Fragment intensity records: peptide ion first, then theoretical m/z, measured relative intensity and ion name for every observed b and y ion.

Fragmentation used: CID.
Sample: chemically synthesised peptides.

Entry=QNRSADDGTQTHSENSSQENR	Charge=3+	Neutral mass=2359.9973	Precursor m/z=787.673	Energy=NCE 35
# MZ,I(rel),annotation
289.16,176,y2+
399.21,20,b3+
418.20,59,y3+
525.73,20,y9++
546.26,39,y4+
557.28,59,b5+
587.76,39,b11++
594.26,333,y10++
633.30,313,y5+
644.78,157,y11++
656.29,274,b12++
672.31,568,b6+
699.80,255,b13++
708.81,20,y12++
720.33,176,y6+
759.33,59,y13++
764.32,196,b14++
821.35,78,b15++
834.37,313,y7+
844.35,20,b8+
845.36,764,y15++
864.86,59,b16++
902.87,39,y16++
938.39,39,y17++
945.40,98,b9+
963.41,450,y8+
972.41,78,b18++
981.90,78,y18++
1036.93,235,b19++
1050.44,999,y9+
1059.96,39,y19++
1073.46,118,b10+
1093.95,59,b20++
1174.51,157,b11+
1187.50,255,y10+
1288.55,78,y11+

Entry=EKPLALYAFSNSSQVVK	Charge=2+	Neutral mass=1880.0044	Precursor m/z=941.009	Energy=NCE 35
# MZ,I(rel),annotation
345.25,120,y3+
424.73,40,y8++
468.28,80,b4+
473.31,80,y4+
517.29,80,b9++
539.32,160,b5+
560.34,160,y5+
647.37,160,y6+
652.40,240,b6+
707.37,40,y13++
761.42,360,y7+
763.91,80,y14++
768.89,40,b14++
812.44,200,y15++
815.47,240,b7+
818.42,120,b15++
848.45,799,y8+
867.96,120,b16++
886.50,320,b8+
995.52,799,y9+
1033.57,160,b9+
1066.55,999,y10+
1120.60,80,b10+
1229.62,959,y11+
1342.70,360,y12+
1413.74,160,y13+
1623.87,120,y15+

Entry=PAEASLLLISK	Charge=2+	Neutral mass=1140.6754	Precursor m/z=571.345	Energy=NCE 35
# MZ,I(rel),annotation
169.10,110,b2+
234.14,220,y2+
298.14,280,b3+
347.23,190,y3+
369.18,270,b4+
456.21,80,b5+
460.31,260,y4+
487.30,20,y9++
682.38,160,b7+
686.48,200,y6+
773.51,589,y7+
795.46,190,b8+
844.55,569,y8+
908.55,120,b9+
973.59,999,y9+
995.58,40,b10+
1044.63,310,y10+

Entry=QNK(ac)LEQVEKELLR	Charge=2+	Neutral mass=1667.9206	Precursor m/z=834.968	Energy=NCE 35
# MZ,I(rel),annotation
288.20,100,y2+
401.29,370,y3+
413.21,150,b3+
441.74,20,b7++
443.77,50,y7++
506.26,10,b8++
507.80,100,y8++
526.30,100,b4+
530.33,450,y4+
570.31,10,b9++
572.32,40,y9++
628.86,110,y10++
634.83,60,b10++
655.34,90,b5+
658.42,739,y5+
691.37,30,b11++
713.92,490,y11++
770.94,310,y12++
783.40,160,b6+
787.47,719,y6+
882.47,50,b7+
886.54,519,y7+
1011.51,60,b8+
1014.59,899,y8+
1139.61,50,b9+
1143.64,999,y9+
1256.72,500,y10+
1268.65,90,b10+
1381.73,90,b11+
1426.83,150,y11+
1494.82,260,b12+

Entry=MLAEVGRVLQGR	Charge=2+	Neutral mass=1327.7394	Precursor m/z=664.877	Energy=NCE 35
# MZ,I(rel),annotation
232.14,79,y2+
245.13,202,b2+
316.17,270,b3+
360.20,135,y3+
364.73,56,y6++
393.24,56,y7++
428.74,45,b8++
442.77,999,y8++
445.21,191,b4+
473.28,236,y4+
485.28,11,b9++
507.30,56,y9++
542.81,213,y10++
544.28,79,b5+
572.35,337,y5+
577.82,22,b11++
599.36,101,y11++
601.30,56,b6+
728.45,45,y6+
757.40,202,b7+
785.47,79,y7+
856.47,135,b8+
884.54,45,y8+
969.55,270,b9+
1084.62,56,y10+
1097.61,225,b10+
1154.64,225,b11+

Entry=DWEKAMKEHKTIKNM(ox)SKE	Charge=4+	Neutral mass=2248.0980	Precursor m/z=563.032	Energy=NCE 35
# MZ,I(rel),annotation
251.46,16,y6+++
276.16,82,y2+
302.11,246,b2+
312.64,33,y5++
315.65,16,b5++
363.19,82,y3+
376.68,33,y6++
381.17,33,b6++
385.85,16,b9+++
411.22,229,y10+++
428.54,49,b10+++
431.16,98,b3+
433.23,65,y7++
454.23,65,y11+++
462.23,49,b11+++
483.75,180,y8++
496.93,147,y12+++
509.74,197,b8++
510.22,65,y4+
540.61,213,y13+++
542.62,966,b13+++
547.80,606,y9++
564.29,33,y14+++
578.27,65,b9++
580.63,98,b14+++
606.99,573,y15+++
616.33,246,y10++
624.27,229,y5+
629.65,98,b15+++
630.29,147,b5+
642.31,246,b10++
658.66,82,b16+++
680.85,410,y11++
692.84,753,b11++
701.36,999,b17+++
712.03,98,y17+++
744.90,295,y12++
749.38,131,b12++
752.36,147,y6+
761.33,115,b6+
810.42,33,y13++
813.43,131,b13++
845.93,82,y14++
865.44,49,y7+
870.45,16,b14++
889.42,49,b7+
966.49,49,y8+
987.48,33,b16++
1018.47,33,b8+